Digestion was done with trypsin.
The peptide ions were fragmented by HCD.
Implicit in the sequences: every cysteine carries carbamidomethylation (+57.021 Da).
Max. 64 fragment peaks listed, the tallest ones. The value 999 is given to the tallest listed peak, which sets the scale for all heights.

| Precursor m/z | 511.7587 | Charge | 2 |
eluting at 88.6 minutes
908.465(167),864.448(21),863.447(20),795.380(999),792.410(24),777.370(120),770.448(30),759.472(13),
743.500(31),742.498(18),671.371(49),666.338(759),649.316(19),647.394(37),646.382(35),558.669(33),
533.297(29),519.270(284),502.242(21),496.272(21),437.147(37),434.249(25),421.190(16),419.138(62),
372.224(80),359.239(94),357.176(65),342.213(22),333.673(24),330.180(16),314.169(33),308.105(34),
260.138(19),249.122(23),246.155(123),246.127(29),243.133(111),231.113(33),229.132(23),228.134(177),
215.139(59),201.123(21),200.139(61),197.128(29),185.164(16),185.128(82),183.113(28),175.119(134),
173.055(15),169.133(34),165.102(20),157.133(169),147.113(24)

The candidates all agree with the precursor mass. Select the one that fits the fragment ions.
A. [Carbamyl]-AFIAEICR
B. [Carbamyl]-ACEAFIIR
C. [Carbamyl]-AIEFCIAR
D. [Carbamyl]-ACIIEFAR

Answer: C
b and y ions that find a matching peak: 2 for A, 2 for B, 11 for C and 4 for D.

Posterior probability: 0.99
Annotated peaks:
- 157.13: internal IA-CO
- 175.12: y(1)
- 185.13: internal IA
- 200.14: a(2)
- 215.14: internal IE-CO
- 228.13: b(2)
- 229.13: y(2)-NH3
- 243.13: internal IE
- 246.16: y(2)
- 260.14: y(4)++
- 308.11: internal FC
- 333.67: y(5)++
- 342.21: y(3)-NH3
- 357.18: b(3)
- 359.24: y(3)
- 419.14: internal EFC-H2O
- 421.19: internal FCI
- 437.15: internal EFC
- 502.24: y(4)-NH3
- 519.27: y(4)
- 649.32: y(5)-NH3
- 666.34: y(5)
- 795.38: y(6)
- 908.47: y(7)